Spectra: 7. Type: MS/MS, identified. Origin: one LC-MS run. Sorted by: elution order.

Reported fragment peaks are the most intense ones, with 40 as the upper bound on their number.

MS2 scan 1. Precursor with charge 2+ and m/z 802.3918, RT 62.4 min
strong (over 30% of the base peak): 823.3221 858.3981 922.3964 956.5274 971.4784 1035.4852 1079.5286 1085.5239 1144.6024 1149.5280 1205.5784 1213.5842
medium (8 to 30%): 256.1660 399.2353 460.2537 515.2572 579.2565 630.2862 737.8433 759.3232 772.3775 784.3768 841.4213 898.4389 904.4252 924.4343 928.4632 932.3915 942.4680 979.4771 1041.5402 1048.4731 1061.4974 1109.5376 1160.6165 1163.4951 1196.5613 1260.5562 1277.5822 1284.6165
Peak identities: 256.1660 b3; 515.2572 y4-CH4SO; 579.2565 y4; 630.2862 y10-H2O^2+; 759.3232 y6-CH4SO; 823.3221 y6; 858.3981 y7-CH4SO; 922.3964 y7; 971.4784 y8-CH4SO; 1035.4852 y8; 1085.5239 y9-CH4SO; 1149.5280 y9; 1213.5842 y10-CH4SO; 1260.5562 y10-NH3; 1277.5822 y10; 1284.6165 y11-CH4SO
Assignment: ALAAQNIVEDM(+15.99)EQR
Conf.: 0.99
Organism: Homo sapiens
Neutral mass: 1602.769 Da

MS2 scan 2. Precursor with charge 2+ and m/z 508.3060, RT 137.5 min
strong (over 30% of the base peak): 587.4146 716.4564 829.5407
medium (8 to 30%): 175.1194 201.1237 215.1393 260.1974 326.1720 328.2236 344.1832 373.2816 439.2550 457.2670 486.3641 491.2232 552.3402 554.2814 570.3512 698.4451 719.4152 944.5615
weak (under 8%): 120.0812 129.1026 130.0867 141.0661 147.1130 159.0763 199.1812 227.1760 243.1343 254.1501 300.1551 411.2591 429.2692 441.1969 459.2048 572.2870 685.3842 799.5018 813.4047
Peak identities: 129.1026 y1-H2O; 130.0867 y1-NH3; 147.1130 y1; 159.0763 a2; 199.1812 int IL-CO; 215.1393 int TI; 227.1760 int IL; 243.1343 int LE; 260.1974 y2; 300.1551 b3; 326.1720 int LET-H2O; 328.2236 int TIL; 344.1832 int LET; 373.2816 y3; 457.2670 int LETI; 486.3641 y4; 587.4146 y5; 698.4451 y6-H2O; 716.4564 y6; 829.5407 y7; 944.5615 y8
Assignment: ADLETILIK
Conf.: 0.99
Organism: Toxoplasma gondii
Neutral mass: 1014.597 Da

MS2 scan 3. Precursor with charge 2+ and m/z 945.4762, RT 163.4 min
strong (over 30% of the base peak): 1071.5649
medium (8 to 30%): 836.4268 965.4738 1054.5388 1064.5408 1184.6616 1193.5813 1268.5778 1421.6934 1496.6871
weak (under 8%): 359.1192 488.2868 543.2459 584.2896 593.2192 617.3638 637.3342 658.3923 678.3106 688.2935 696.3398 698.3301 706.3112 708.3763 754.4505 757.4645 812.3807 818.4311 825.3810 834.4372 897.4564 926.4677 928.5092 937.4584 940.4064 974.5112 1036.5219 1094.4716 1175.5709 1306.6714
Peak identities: 488.2868 y4; 543.2459 b6; 584.2896 int PGC(+57.02)VGL; 658.3923 y6; 678.3106 a7; 688.2935 b7-H2O; 706.3112 b7; 757.4645 y7; 974.5112 y9; 1054.5388 y10-NH3; 1071.5649 y10; 1184.6616 y11
Assignment: ALDGADYIPGC(+57.02)VGLNNLK
Conf.: 0.90
Organism: Toxoplasma gondii
Neutral mass: 1888.938 Da
Probably co-isolated: GYSYDLEVEQAYDLAR (2+, m/z 946.44): 637.3342 y5; 708.3763 y6; 965.4738 y8; 1064.5408 y9; 1306.6714 y11

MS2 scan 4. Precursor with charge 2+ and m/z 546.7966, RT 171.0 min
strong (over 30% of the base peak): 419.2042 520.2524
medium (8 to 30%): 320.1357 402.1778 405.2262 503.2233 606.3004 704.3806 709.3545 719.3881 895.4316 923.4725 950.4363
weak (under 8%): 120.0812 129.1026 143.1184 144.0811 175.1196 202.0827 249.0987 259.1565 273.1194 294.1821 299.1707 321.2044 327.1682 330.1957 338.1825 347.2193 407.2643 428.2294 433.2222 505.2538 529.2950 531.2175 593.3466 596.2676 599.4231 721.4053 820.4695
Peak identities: 120.0812 imm F; 129.1026 y1-H2O; 202.0827 b2; 273.1194 b3; 294.1821 y2; 407.2643 y3; 593.3466 y4; 704.3806 y5-NH3; 721.4053 y5; 820.4695 y6
Assignment: SNAVQWLFK
Conf.: 0.90
Organism: Toxoplasma gondii
Neutral mass: 1091.579 Da

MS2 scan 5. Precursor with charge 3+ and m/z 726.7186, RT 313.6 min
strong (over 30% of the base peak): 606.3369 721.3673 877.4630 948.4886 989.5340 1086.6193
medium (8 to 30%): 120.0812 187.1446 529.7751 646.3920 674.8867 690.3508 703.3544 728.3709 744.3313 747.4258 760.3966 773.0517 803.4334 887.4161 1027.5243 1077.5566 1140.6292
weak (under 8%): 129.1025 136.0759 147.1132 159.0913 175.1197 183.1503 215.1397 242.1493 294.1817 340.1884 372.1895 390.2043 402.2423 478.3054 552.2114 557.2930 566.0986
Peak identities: 120.0812 imm F; 159.0913 imm W; 175.1197 y1; 242.1493 int LQ; 390.2043 int LEF; 402.2423 y3; 529.7751 y10-H2O^2+; 606.3369 y5; 703.3544 y6-H2O; 721.3673 y6; 803.4334 b7; 877.4630 y8; 948.4886 y9
Assignment: VKDALEFWLQAGVDGFQVR
Conf.: 0.90
Organism: Homo sapiens
Neutral mass: 2177.134 Da

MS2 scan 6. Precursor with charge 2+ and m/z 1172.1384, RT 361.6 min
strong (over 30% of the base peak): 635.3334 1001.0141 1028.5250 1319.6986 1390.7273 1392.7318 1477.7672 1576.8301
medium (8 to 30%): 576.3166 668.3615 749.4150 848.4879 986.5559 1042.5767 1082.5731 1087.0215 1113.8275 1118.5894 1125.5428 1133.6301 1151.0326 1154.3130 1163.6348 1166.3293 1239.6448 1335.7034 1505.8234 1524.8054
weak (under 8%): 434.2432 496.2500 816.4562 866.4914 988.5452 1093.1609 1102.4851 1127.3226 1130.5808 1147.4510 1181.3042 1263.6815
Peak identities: 749.4150 b8-H2O; 816.4562 y7; 848.4879 b9-H2O; 866.4914 b9; 986.5559 y9; 1133.6301 y10; 1163.6348 prec-NH3^2+; 1319.6986 y12; 1390.7273 y13; 1477.7672 y14; 1576.8301 y15
Assignment: GTPLVADLVSAGEFGLALDTLQR
Conf.: 0.90
Organism: Toxoplasma gondii
Neutral mass: 2342.262 Da

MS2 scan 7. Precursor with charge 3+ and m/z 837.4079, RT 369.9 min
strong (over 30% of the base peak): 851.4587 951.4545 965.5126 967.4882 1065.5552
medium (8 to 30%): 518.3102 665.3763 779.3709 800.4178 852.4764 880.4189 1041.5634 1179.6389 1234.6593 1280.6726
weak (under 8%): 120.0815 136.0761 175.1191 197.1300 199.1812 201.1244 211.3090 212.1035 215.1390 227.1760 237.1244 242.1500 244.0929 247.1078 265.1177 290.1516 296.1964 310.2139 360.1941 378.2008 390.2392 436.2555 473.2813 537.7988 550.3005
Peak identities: 120.0815 imm F; 136.0761 imm Y; 175.1191 y1; 244.0929 b3; 290.1516 y2; 550.3005 y4; 779.3709 y6; 880.4189 y7; 951.4545 y8; 1234.6593 y11
Assignment: AGDYADDLLDNLGLLATNDFLDR
Conf.: 0.90
Organism: Toxoplasma gondii
Neutral mass: 2509.202 Da

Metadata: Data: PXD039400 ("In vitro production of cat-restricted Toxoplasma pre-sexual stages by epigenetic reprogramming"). The study covers Homo sapiens and Toxoplasma gondii RH. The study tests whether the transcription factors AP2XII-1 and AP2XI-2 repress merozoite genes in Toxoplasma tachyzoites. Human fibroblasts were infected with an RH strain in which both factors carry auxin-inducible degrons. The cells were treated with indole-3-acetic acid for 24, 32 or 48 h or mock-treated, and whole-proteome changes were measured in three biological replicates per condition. Experimental condition: strain: RH AP2XII-1 mAID / AP2XI-2 mAID; material: infected human foreskin fibroblast cells; genotype: AP2XII-1 and AP2XI-2 conditional double knockdown (auxin-inducible degron); treatment: indole-3-acetic acid (AP2 depletion); time: 48 h; medium: DMEM with 10% fetal bovine serum. Proteins were digested with trypsin. Spectrometer: Q Exactive HF.